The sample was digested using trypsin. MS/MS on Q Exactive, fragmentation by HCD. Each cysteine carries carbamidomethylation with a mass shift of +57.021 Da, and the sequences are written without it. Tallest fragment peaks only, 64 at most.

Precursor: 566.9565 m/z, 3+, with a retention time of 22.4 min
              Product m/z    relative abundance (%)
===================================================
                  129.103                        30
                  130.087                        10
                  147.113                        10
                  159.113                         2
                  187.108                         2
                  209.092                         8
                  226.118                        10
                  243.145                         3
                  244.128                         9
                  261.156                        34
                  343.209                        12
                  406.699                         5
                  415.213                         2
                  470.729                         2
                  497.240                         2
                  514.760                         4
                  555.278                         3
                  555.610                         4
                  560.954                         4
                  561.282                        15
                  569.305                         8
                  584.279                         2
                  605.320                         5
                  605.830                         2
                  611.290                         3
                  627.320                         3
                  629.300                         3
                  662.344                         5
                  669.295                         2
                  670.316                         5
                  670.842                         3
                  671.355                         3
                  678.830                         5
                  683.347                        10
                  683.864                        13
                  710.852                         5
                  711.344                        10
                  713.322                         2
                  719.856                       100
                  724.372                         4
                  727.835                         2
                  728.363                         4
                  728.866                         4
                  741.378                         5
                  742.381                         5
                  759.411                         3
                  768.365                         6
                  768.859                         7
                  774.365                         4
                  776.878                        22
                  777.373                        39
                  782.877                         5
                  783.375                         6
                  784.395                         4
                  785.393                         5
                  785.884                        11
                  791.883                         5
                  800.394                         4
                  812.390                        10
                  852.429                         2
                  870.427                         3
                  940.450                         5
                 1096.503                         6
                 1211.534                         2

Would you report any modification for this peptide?
No, none to report.

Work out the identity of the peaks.
129.103 -> y1-H2O, 130.087 -> y1-NH3, 147.113 -> y1, 159.113 -> a2, 187.108 -> b2, 243.145 -> y2-H2O, 244.128 -> y2-NH3, 261.156 -> y2, 343.209 -> b3, 406.699 -> b7 2+, 470.729 -> b8 2+, 560.954 -> precursor-H2O 3+, 561.282 -> precursor-NH3 3+, 569.305 -> b5, 605.320 -> b10 2+, 629.300 -> y5-NH3, 662.344 -> b11 2+, 670.316 -> y11-NH3 2+, 678.830 -> y11 2+, 683.347 -> b6, 710.852 -> b12-H2O 2+, 711.344 -> b12-NH3 2+, 719.856 -> b12 2+, 742.381 -> y6-NH3, 759.411 -> y6, 768.365 -> b13-NH3 2+, 776.878 -> b13 2+, 777.373 -> b13 2+ isotope, 784.395 -> a7, 791.883 -> y13-NH3 2+, 800.394 -> y13 2+, 812.390 -> b7, 940.450 -> b8

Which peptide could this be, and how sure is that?
* VSRPENEQLRNDNK, 0.99

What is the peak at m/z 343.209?
m/z 343.209: b3, the first 3 residues (VSR), charge 1+.

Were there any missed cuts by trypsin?
Missed sites: 1, after R10.

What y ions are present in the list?
y1, y2, y6, y11 and y13.